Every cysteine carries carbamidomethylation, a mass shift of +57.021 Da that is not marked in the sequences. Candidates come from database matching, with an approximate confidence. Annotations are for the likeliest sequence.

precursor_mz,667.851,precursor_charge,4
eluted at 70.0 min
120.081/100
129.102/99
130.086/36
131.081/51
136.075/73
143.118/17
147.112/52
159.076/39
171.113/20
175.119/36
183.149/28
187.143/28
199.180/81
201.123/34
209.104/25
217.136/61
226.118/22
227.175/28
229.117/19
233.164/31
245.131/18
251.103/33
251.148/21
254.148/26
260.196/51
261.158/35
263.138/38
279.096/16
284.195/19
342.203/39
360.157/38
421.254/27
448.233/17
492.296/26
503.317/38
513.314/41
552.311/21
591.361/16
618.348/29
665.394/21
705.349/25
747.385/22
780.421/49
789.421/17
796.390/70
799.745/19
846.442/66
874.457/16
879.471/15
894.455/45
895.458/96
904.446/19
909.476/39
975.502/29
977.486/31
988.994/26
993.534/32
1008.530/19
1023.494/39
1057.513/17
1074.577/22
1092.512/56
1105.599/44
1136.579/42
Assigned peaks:
147.112 → y1 +K
260.196 → y2 +L
503.317 → y5 +GSV
618.348 → y6 +D
747.385 → y7 +E
894.455 → y8 +F
1023.494 → y9 +E
1136.579 → y10 +L
988.994 → y18^2
1057.513 → y19^2 +H
705.349 → y19^3
799.745 → y22^3 +GLI
159.076 → b2 +GT
129.102 → y1-18
130.086 → y1-17
254.148 → b3-18
131.081 → a2
284.195 → int. IGL
421.254 → int. GLIH
120.081 → imm(F)
Match: GTIGLIHAVANNQDKLEFEDGSVLK
Confidence: 99%
Elemental formula: C117H190N32O39
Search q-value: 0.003
Protein's organism: Mus musculus
Precursor neutral mass: 2667.375 Da
Specificity: one end was not made by the enzyme

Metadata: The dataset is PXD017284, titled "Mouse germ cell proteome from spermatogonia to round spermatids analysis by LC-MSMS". Sample origin: Mus musculus. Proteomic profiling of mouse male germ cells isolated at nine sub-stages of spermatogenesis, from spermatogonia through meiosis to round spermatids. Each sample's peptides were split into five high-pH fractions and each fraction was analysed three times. Recorded for this sample: material: male germ cells; fraction: fraction 3. Digestion of the proteins employed trypsin. Tandem mass spectra were obtained on Q Exactive HF by means of HCD fragmentation.